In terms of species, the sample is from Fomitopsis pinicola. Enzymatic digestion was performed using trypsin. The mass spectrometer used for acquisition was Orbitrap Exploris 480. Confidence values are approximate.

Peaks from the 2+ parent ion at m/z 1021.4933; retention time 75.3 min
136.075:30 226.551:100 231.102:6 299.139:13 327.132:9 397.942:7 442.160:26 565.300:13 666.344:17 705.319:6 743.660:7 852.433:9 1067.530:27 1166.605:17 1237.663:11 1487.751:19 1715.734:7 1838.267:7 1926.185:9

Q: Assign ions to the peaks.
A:
  565.300 y5
  666.344 y6 +T
  852.433 y8 +SV
  1067.530 y10 +SQ
  1166.605 y11 +V
  1237.663 y12 +A
  1487.751 y14 +SY
  327.132 b2 +YY
  442.160 b3 +D
  299.139 a2
  136.075 imm. Y

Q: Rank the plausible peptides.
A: YYDISYAVSQSVTGPYTK
Assignment confidence: confident

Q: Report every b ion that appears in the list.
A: b2 and b3.

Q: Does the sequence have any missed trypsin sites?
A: The peptide contains none.

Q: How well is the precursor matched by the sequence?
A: Taking 1021.4913 as the calculated m/z, the error equals +2.0 ppm.